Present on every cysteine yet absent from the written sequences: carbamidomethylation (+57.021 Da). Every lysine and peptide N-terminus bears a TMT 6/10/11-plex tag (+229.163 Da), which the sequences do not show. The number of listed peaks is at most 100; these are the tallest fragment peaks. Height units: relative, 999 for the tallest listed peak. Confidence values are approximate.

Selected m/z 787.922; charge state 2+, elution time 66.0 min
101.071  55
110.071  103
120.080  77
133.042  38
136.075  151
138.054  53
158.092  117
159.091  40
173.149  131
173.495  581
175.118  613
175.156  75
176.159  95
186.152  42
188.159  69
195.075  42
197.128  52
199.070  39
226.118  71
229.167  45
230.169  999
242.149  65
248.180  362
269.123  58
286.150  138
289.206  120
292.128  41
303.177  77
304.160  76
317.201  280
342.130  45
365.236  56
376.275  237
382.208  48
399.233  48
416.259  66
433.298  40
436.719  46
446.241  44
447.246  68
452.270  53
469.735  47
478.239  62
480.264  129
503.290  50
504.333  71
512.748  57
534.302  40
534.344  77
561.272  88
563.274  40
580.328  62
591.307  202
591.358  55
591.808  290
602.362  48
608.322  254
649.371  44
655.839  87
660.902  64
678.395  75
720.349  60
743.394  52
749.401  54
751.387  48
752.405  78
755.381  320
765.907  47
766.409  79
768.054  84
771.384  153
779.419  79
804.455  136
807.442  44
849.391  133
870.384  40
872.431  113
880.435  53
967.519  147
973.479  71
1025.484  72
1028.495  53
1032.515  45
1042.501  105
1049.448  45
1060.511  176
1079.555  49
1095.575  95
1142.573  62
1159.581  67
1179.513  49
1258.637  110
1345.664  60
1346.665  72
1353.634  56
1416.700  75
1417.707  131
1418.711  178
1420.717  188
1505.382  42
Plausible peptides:
  SYQYTTSVLQR, probability 0.99
Monoisotopic mass: 1573.8303 Da
Matched intensity: 41%
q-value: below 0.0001
Stretches of unproven order: none
Ion assignments:
101.071  imm Q
136.075  imm Y
158.092  y1-NH3
175.118  y1
230.169  cleaved tag
286.150  y2-NH3
289.206  a1
303.177  y2
317.201  b1
399.233  y3-NH3
416.259  y3
452.270  a2
480.264  b2
580.328  a3
602.362  y5
608.322  b3
743.394  a4
771.384  b4
804.455  y7
872.431  b5
967.519  y8
973.479  b6
1032.515  a7
1042.501  b7-H2O
1060.511  b7
1095.575  y9
1159.581  b8
1258.637  y10

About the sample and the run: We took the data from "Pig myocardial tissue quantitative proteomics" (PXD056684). This sample is of Sus scrofa domesticus origin. Conditions of this sample: strain: Large White; material: myocardial tissue. The proteins had been digested by trypsin. Instrument: Orbitrap Fusion; fragmentation: HCD.